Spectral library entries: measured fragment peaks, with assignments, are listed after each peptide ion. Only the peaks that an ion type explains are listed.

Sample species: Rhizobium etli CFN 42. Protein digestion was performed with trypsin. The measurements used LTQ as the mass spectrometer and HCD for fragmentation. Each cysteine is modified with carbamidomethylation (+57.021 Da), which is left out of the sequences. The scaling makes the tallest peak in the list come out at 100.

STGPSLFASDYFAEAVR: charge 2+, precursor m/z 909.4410
m=120.08 i=3 [immonium F]
m=127.09 i=2 [internal GP-CO]
m=155.08 i=3 [internal GP]
m=167.08 i=3 [internal PS-H2O]
m=171.08 i=2 [b2-H2O]
m=175.12 i=10 [y1]
m=185.09 i=4 [internal PS]
m=224.10 i=6 [internal GPS-H2O]
m=228.10 i=4 [b3-H2O]
m=242.11 i=8 [internal GPS]
m=274.19 i=2 [y2]
m=280.17 i=5 [internal PSL-H2O]
m=298.18 i=4 [internal PSL]
m=325.15 i=3 [b4-H2O]
m=343.16 i=2 [b4]
m=345.23 i=8 [y3]
m=355.20 i=3 [internal GPSL]
m=412.18 i=4 [b5-H2O]
m=474.27 i=6 [y4]
m=515.29 i=3 [a6]
m=525.27 i=6 [b6-H2O]
m=543.28 i=2 [b6]
m=545.31 i=7 [y5]
m=690.35 i=2 [b7]
m=692.37 i=7 [y6]
m=786.89 i=3 [y14 2+]
m=855.44 i=25 [y7]
m=970.47 i=16 [y8]
m=1057.50 i=49 [y9]
m=1110.53 i=3 [y10-H2O]
m=1128.54 i=78 [y10]
m=1257.59 i=3 [y11-H2O]
m=1258.57 i=2 [y11-NH3]
m=1275.60 i=100 [y11]
m=1388.69 i=16 [y12]
m=1475.72 i=10 [y13]
m=1572.77 i=3 [y14]
m=1629.80 i=3 [y15]
Estimated confidence: 0.99

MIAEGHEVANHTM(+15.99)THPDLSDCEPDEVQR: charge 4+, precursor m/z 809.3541
m=110.07 i=8 [immonium H]
m=175.12 i=10 [y1]
m=213.09 i=6 [internal PD]
m=217.14 i=74 [a2]
m=245.13 i=22 [b2]
m=290.08 i=5 [internal CE]
m=303.18 i=7 [y2]
m=316.17 i=6 [b3]
m=372.19 i=30 [y6 2+]
m=395.17 i=3 [internal AEGH]
m=402.25 i=10 [y3]
m=528.23 i=6 [internal PDLSD]
m=531.29 i=21 [y4]
m=629.94 i=6 [b17 3+]
m=646.32 i=11 [y5]
m=734.99 i=10 [b20 3+]
m=743.37 i=100 [y6]
m=768.34 i=3 [b7]
m=780.34 i=7 [y13 2+]
m=838.37 i=8 [b15 2+]
m=854.40 i=3 [y7-H2O]
m=867.40 i=3 [b8]
m=872.41 i=13 [y7]
m=944.41 i=7 [b17 2+]
m=997.43 i=20 [y26 3+]
m=1015.42 i=6 [y8-NH3]
m=1032.45 i=17 [y8]
m=1035.46 i=7 [b10-NH3]
m=1101.98 i=3 [b20 2+]
m=1102.48 i=8 [b20 2+ isotope]
m=1147.47 i=12 [y9]
m=1182.00 i=3 [b21 2+]
m=1234.50 i=15 [y10]
m=1347.58 i=5 [y11]
m=1559.66 i=9 [y13]
Estimated confidence: 0.99

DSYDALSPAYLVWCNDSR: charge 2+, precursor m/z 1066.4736
m=136.08 i=13 [immonium Y]
m=175.12 i=7 [y1]
m=187.07 i=3 [internal DA]
m=201.12 i=2 [internal LS]
m=203.07 i=4 [b2]
m=223.11 i=4 [internal SY-CO]
m=251.10 i=3 [internal SY]
m=262.15 i=14 [y2]
m=272.16 i=2 [internal ALS]
m=279.10 i=6 [internal YD]
m=300.16 i=4 [internal DAL]
m=332.16 i=4 [internal PAY]
m=348.12 i=7 [b3-H2O]
m=350.14 i=6 [internal YDA]
m=366.13 i=7 [b3]
m=387.19 i=3 [internal DALS]
m=437.17 i=3 [internal SYDA]
m=445.25 i=4 [internal PAYL]
m=463.15 i=4 [b4-H2O]
m=481.16 i=10 [b4]
m=491.22 i=3 [y4]
m=524.20 i=3 [a5]
m=534.18 i=7 [b5-H2O]
m=544.32 i=2 [internal PAYLV]
m=552.20 i=12 [b5]
m=647.27 i=3 [b6-H2O]
m=651.25 i=10 [y5]
m=665.28 i=4 [b6]
m=734.30 i=3 [b7-H2O]
m=752.31 i=5 [b7]
m=820.31 i=2 [y6-NH3]
m=837.33 i=30 [y6]
m=936.40 i=18 [y7]
m=1049.49 i=16 [y8]
m=1212.55 i=11 [y9]
m=1283.59 i=6 [y10]
m=1363.62 i=4 [y11-NH3]
m=1380.64 i=100 [y11]
m=1450.65 i=3 [y12-NH3]
m=1467.67 i=51 [y12]
m=1580.76 i=11 [y13]
m=1651.80 i=3 [y14]
Estimated confidence: 0.99

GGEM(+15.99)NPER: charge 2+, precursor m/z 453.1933
m=115.05 i=14 [b2]
m=159.08 i=3 [internal GE-CO]
m=175.12 i=27 [y1]
m=187.07 i=5 [internal GE]
m=216.10 i=2 [a3]
m=227.10 i=2 [internal PE]
m=244.09 i=19 [b3]
m=259.08 i=11 [internal EM(+15.99)-H2O]
m=262.09 i=6 [internal M(+15.99)N]
m=277.09 i=8 [internal EM(+15.99)]
m=299.65 i=5 [y5-CH4SO 2+]
m=304.16 i=8 [y2]
m=316.10 i=3 [internal GEM(+15.99)-H2O]
m=323.14 i=4 [y5-NH3 2+]
m=327.13 i=2 [b4-CH4SO]
m=331.65 i=7 [y5 2+]
m=334.11 i=4 [internal GEM(+15.99)]
m=373.12 i=9 [b4-H2O]
m=383.20 i=5 [y3-H2O]
m=384.19 i=4 [y3-NH3]
m=391.13 i=9 [b4]
m=401.22 i=100 [y3]
m=415.68 i=2 [y7-H2O 2+]
m=421.19 i=12 [precursor-CH4SO 2+]
m=441.17 i=3 [b5-CH4SO]
m=488.15 i=3 [b5-NH3]
m=498.23 i=11 [y4-NH3]
m=515.26 i=65 [y4]
m=598.30 i=26 [y5-CH4SO]
m=662.29 i=36 [y5]
m=727.34 i=6 [y6-CH4SO]
m=773.33 i=4 [y6-H2O]
m=791.34 i=7 [y6]
Estimated confidence: 0.99